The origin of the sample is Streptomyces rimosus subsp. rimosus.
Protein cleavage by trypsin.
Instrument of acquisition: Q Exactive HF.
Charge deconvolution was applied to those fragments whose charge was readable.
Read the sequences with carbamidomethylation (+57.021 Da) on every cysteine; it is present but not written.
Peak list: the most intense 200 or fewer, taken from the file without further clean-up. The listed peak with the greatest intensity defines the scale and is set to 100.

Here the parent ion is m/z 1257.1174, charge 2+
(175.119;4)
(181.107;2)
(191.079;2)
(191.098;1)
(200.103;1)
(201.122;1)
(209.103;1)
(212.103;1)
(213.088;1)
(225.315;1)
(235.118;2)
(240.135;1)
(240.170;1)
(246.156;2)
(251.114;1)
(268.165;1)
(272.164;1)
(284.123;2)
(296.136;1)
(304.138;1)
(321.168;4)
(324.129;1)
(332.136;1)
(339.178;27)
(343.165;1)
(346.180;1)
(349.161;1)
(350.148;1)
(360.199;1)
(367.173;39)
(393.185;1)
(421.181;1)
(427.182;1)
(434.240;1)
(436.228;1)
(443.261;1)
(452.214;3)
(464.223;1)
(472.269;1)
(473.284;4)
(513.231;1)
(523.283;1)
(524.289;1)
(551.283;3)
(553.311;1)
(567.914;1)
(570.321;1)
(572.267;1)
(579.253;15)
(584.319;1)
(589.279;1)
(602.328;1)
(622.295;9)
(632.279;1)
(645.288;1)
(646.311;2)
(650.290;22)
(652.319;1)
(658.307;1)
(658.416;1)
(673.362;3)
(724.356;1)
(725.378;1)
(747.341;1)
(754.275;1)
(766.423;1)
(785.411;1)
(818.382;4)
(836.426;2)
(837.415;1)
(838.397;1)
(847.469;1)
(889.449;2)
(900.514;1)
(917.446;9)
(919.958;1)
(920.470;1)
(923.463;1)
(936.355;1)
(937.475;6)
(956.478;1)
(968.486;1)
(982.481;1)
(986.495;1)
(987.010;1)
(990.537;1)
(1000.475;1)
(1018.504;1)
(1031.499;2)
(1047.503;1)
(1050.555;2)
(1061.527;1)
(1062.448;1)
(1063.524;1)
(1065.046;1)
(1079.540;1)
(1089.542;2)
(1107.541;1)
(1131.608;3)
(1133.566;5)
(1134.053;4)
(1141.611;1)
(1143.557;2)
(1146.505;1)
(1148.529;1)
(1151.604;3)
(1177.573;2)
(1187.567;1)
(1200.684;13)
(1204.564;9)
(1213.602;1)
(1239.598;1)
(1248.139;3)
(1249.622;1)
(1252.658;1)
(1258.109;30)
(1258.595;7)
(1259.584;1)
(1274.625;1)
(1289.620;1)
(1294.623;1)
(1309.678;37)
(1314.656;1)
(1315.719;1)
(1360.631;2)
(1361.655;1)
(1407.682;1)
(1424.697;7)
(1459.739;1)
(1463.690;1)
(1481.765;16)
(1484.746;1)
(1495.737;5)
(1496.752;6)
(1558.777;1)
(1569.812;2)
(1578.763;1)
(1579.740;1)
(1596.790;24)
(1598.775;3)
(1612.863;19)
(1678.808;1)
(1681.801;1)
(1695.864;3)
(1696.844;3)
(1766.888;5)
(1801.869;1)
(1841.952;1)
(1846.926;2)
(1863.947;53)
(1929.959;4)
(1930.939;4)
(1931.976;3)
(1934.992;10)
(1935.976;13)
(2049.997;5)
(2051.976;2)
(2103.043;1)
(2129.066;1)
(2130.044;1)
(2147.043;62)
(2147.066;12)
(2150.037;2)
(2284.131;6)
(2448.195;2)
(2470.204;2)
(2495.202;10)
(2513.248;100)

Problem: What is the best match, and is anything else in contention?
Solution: ASAHPDAPAVTADGTTLTYAELNAR
Posterior probability: 0.99

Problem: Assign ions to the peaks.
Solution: y1 (175.119) | internal AH-CO (181.107) | internal VT (201.122) | internal AH (209.103) | b3-H2O (212.103) | internal PD (213.088) | internal HP (235.118) | internal APA (240.135) | y2 (246.156) | internal PAV (268.165) | internal PDA (284.123) | internal SAH (296.136) | a4 (339.178) | b4-H2O (349.161) | internal HPD (350.148) | y3 (360.199) | b4 (367.173) | internal SAHP (393.185) | internal AHPD (421.181) | a5 (436.228) | internal PDAPA (452.214) | b5 (464.223) | y4 (473.284) | internal PDAPAV (551.283) | b6 (579.253) | y5-H2O (584.319) | y5 (602.328) | b14-H2O²⁺ (622.295) | b7-H2O (632.279) | b7 (650.290) | y6 (673.362) | b8 (747.341) | b9 (818.382) | y7 (836.426) | a10 (889.449) | b10 (917.446) | y18-H2O²⁺ (923.463) | y8 (937.475) | b11-H2O (1000.475) | b11 (1018.504) | y9 (1050.555) | b12 (1089.542) | y22-H2O²⁺ (1133.566) | y22-NH3²⁺ (1134.053) | y10 (1151.604) | b13 (1204.564) | y11 (1252.658) | y12 (1309.678) | y13-NH3 (1407.682) | y13 (1424.697) | b16 (1463.690) | y14 (1495.737) | y14+i (1496.752) | y15-H2O (1578.763) | y15-NH3 (1579.740) | y15 (1596.790) | y16-NH3 (1678.808) | y16 (1695.864) | y17 (1766.888) | y18-NH3 (1846.926) | y18 (1863.947) | y19 (1934.992) | y20 (2049.997) | y21-H2O (2129.066) | y21-NH3 (2130.044) | y21 (2147.066) | y22 (2284.131)